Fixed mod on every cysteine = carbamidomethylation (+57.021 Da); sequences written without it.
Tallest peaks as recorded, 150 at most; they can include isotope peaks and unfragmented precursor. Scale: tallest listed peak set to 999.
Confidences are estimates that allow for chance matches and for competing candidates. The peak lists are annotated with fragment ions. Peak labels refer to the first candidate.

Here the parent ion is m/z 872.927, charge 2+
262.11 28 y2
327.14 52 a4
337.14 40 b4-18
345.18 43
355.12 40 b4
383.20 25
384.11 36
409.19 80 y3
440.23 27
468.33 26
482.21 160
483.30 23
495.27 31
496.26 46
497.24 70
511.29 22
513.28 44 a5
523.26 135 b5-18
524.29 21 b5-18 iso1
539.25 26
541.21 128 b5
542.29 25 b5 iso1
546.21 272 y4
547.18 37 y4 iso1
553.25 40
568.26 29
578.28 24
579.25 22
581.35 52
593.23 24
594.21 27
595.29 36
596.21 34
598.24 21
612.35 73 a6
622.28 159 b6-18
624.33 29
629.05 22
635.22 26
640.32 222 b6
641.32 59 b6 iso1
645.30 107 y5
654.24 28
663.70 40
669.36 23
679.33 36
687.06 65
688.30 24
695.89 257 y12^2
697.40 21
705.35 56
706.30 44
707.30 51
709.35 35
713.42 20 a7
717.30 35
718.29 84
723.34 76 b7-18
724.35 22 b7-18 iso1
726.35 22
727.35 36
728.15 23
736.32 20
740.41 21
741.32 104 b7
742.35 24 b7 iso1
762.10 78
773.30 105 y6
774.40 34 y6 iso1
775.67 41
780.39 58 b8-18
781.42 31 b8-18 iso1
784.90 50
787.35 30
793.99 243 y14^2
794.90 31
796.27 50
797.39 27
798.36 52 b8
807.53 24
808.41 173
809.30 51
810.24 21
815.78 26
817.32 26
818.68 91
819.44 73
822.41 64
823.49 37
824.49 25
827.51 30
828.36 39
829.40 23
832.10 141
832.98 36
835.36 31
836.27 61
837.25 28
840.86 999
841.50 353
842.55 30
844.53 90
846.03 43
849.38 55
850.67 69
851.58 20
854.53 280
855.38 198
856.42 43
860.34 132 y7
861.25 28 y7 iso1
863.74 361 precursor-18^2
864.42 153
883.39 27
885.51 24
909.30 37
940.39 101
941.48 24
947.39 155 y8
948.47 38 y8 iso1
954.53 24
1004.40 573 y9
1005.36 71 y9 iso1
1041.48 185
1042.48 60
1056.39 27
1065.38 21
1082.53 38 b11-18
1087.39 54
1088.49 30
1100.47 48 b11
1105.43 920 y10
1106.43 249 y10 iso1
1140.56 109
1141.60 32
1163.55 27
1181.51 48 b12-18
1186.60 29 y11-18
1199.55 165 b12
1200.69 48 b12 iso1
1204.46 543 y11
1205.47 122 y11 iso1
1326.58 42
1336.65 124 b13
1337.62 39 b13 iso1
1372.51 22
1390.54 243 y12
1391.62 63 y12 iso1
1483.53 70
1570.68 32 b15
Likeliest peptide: TGPVWVTGSSQVHM[Oxidation]SR
Estimated probability: 99%
Modifications: oxidation on M14
Matched intensity: 52%
Measured neutral mass: 1743.839 Da
Order not shown by the fragments: T1-G2, P3-V4

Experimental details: Recorded for this sample: run type: standard; material: synthetic tryptic peptide pool. Which instrument and fragmentation? Orbitrap Fusion ETD and CID. Fragment tolerance: 0.5 m/z. The peptides are synthetic standards.